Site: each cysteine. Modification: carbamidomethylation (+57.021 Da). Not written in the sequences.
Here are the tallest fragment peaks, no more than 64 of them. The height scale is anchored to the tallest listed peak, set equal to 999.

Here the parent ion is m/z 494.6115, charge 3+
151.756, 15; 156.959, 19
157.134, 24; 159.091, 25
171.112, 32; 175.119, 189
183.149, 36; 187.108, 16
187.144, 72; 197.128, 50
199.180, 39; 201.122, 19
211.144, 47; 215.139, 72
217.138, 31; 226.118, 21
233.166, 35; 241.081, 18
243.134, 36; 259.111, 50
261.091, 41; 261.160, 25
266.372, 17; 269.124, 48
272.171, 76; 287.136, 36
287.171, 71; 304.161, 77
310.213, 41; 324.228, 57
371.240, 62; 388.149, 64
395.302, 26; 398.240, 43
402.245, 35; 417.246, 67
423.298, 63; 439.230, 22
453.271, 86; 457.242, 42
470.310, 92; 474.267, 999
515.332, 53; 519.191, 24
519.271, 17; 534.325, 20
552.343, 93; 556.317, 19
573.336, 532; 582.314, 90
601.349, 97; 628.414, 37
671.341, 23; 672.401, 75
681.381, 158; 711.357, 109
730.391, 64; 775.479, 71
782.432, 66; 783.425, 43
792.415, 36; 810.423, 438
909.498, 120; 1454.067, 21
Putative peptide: VPLLEEEVVGLER
Match confidence: confident
Mods: none | Precursor mass error: -0.7 ppm | Bond coverage: 11 of 12 | Source protein: Putative arsenical pump-driving ATPase 1 (arsA1, O66908) | Location: 291-303 | Protein's organism: Aquifex aeolicus
Assigned peaks: 175.119 (y1) | 304.161 (y2) | 417.246 (y3) | 474.267 (y4) | 573.336 (y5) | 287.171 (y5++) | 672.401 (y6) | 197.128 (b2) | 310.213 (b3) | 423.298 (b4) | 552.343 (b5) | 681.381 (b6) | 810.423 (b7) | 909.498 (b8) | 287.136 (y2-NH3) | 457.242 (y4-NH3) | 534.325 (b5-H2O) | 792.415 (b7-H2O) | 395.302 (a4) | 782.432 (a7) | 171.112 (int GL) | 183.149 (int PL-CO) | 211.144 (int PL) | 215.139 (int LE-CO) | 243.134 (int LE) | 324.228 (int PLL) | 453.271 (int PLLE) | 582.314 (int PLLEE) | 711.357 (int PLLEEE)

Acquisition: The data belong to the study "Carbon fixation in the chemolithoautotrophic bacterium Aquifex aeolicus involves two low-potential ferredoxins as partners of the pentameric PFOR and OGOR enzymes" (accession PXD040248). The sample is from Aquifex aeolicus. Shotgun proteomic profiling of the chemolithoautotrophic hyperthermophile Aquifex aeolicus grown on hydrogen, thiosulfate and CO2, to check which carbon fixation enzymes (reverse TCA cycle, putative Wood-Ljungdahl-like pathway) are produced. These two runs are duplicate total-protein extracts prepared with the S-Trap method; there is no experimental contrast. Recorded for this sample: strain: VF5; material: cells; medium: SME mineral medium with thiosulfate under H2/CO2; time: late exponential phase; extract: total protein extract (5% SDS), S-Trap digestion. Protein digestion was performed with trypsin. Instrument: Q Exactive; fragmentation: HCD.